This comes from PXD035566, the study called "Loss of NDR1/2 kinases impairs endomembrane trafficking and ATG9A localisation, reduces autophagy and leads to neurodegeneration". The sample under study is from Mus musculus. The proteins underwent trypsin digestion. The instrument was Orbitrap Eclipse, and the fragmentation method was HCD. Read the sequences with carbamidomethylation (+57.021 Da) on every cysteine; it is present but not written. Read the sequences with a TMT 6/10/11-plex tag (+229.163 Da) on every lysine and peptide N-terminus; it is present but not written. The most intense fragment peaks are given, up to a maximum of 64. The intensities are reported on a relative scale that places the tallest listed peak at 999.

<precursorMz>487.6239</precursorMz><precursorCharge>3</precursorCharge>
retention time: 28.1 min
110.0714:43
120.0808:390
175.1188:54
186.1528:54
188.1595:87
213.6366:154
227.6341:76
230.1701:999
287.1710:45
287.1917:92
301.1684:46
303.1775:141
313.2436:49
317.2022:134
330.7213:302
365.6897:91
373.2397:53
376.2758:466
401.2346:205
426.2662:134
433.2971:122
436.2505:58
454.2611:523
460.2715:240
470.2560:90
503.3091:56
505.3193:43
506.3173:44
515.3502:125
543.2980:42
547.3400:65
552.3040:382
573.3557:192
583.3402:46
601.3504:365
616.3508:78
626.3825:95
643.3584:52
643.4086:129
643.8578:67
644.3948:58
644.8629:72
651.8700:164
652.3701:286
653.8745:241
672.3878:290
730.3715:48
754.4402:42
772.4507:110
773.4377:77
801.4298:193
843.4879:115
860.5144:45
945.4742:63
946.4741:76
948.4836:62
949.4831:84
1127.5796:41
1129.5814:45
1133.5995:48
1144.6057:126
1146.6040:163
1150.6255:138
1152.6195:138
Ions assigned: 376.2758 is y1+ +K | 330.7213 is y3++ +QR | 860.5144 is y5+ +AE | 287.1917 is b1+ +G | 401.2346 is b2+ +N | 601.3504 is b4+ +SL | 672.3878 is b5+ +A | 801.4298 is b6+ +E | 543.2980 is b8++ +QR | 515.3502 is y2-NH3+ | 643.4086 is y3-NH3+ | 772.4507 is y4-NH3+ | 843.4879 is y5-NH3+ | 470.2560 is b3-H2O+ | 583.3402 is b4-H2O+ | 373.2397 is a2+ | 460.2715 is a3+ | 573.3557 is a4+ | 644.3948 is a5+ | 773.4377 is a6+ | 230.1701 is whole tag
Best match: GNSLAEQRK 0.99
PTMs: only the fixed ones | Elemental formula: C56[13C]8H111N17[15N]2O19 | Calculated monoisotopic mass: 1459.8513 Da | Matched intensity: 46% | Cleavages seen: 6 of 8